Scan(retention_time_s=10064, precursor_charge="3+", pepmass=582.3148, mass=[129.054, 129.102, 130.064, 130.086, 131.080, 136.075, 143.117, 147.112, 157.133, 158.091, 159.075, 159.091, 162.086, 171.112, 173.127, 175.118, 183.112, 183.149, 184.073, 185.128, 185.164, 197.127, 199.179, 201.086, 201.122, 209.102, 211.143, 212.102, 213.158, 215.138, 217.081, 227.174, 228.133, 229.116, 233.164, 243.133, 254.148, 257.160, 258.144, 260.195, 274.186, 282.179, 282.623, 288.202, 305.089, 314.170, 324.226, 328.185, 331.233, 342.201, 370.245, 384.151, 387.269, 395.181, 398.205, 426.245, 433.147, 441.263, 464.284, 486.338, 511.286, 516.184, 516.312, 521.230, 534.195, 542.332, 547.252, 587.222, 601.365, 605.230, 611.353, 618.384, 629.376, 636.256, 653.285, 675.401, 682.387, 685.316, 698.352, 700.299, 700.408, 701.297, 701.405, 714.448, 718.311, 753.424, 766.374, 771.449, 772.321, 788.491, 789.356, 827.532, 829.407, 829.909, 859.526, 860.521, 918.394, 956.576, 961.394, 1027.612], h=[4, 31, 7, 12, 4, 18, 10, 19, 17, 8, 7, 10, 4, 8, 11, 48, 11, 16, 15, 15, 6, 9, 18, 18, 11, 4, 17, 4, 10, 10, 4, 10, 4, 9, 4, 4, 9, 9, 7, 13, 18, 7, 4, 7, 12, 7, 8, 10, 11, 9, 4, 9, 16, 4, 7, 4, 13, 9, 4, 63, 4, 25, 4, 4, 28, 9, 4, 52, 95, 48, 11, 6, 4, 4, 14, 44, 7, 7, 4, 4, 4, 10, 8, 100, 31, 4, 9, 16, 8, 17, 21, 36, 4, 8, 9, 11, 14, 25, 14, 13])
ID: [Carbamidomethyl]-SC[Carbamidomethyl]QTALAEILDVLVR
Confidence: 85%
Lower-ranked matches: none found
PTMs: carbamidomethylation on the N-terminus and carbamidomethylation on C2
Theoretical neutral mass: 1743.9189 Da
Error: +2.1 ppm
Protein match: Isoleucine--tRNA ligase, mitochondrial (Iars2, Q8BIJ6)
Organism: Mus musculus
Precursor neutral mass: 1743.923 Da
Fragment annotation: 157.13 (int AL-CO); 158.09 (y1-NH3); 175.12 (y1); 185.13 (int AL); 185.16 (int VL-CO); 199.18 (int IL-CO); 201.09 (int AE); 201.12 (int LD-CO); 213.16 (int VL); 215.14 (int EI-CO); 227.17 (int IL); 229.12 (int LD); 243.13 (int EI); 257.16 (y2-NH3); 274.19 (y2); 305.09 (b2); 314.17 (int LAE); 328.19 (int LDV); 342.20 (int ILD); 370.25 (y3-NH3); 387.27 (y3); 433.15 (b3); 486.34 (y4); 516.18 (b4-H2O); 534.20 (b4); 587.22 (b5-H2O); 601.37 (y5); 605.23 (b5); 700.30 (b6-H2O); 714.45 (y6); 718.31 (b6); 772.32 (b7-NH3); 789.36 (b7); 827.53 (y7); 918.39 (b8); 956.58 (y8); 1027.61 (y9)

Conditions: organism=Mus musculus. Sample conditions: genotype: wild type. Digestion: trypsin. Recorded with HCD fragmentation (instrument: Q Exactive Plus).